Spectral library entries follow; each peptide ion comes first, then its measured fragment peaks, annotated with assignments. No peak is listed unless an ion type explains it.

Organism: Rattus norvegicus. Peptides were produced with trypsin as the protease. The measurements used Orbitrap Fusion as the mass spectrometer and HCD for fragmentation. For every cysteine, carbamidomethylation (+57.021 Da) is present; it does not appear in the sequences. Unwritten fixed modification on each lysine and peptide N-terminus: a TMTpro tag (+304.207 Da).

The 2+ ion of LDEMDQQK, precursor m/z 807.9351
(305.21) 77 = intact tag
(390.30) 32 = a1
(418.30) 51 = b1
(451.32) 96 = y1
(533.33) 81 = b2
(562.35) 16 = y2-17
(579.38) 42 = y2
(634.37) 15 = a3
(662.37) 54 = b3
(690.41) 39 = y3-17
(707.44) 50 = y3
(793.41) 29 = b4
(799.43) 16 = prec-17^2
(822.46) 28 = y4
(908.44) 100 = b5
(953.50) 17 = y5
(1036.49) 33 = b6
(1082.55) 19 = y6
(1164.55) 20 = b7
(1197.58) 18 = y7
P(correct): 0.99

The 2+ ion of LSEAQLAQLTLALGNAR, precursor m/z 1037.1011
(175.12) 37 = y1
(305.21) 92 = intact tag
(390.30) 34 = a1
(417.22) 23 = y4
(418.30) 100 = b1
(505.33) 30 = b2
(601.34) 18 = y6
(634.37) 55 = b3
(705.41) 33 = b4
(815.47) 33 = y8
(833.47) 49 = b5
(946.55) 30 = b6
(1017.59) 28 = b7
(1028.10) 19 = prec-18^2
(1056.61) 19 = y10
(1127.65) 31 = y11
(1240.74) 23 = y12
(1368.79) 17 = y13
(1439.83) 29 = y14
(1655.90) 36 = y16
P(correct): 0.99

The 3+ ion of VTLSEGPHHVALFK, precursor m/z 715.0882
(305.21) 77 = intact tag
(376.29) 44 = a1
(404.28) 100 = b1
(451.32) 100 = y1
(505.33) 25 = b2
(563.31) 83 = b8^2
(598.39) 61 = y2
(618.41) 25 = b3
(631.84) 61 = b9^2
(681.38) 33 = b10^2
(711.47) 32 = y3
(782.51) 76 = y4
(881.58) 29 = y5
(891.51) 63 = b6
P(correct): 0.99

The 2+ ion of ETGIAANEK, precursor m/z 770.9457
(305.21) 83 = intact tag
(406.26) 23 = a1
(434.26) 78 = b1
(451.32) 100 = y1
(535.31) 22 = b2
(580.36) 32 = y2
(592.33) 68 = b3
(677.42) 32 = a4
(694.41) 33 = y3
(705.41) 59 = b4
(762.43) 12 = prec-17^2
(765.44) 42 = y4
(776.45) 59 = b5
(836.48) 46 = y5
(847.48) 33 = b6
(961.53) 24 = b7
(1006.58) 19 = y7
(1090.57) 27 = b8
(1107.63) 21 = y8
P(correct): 0.99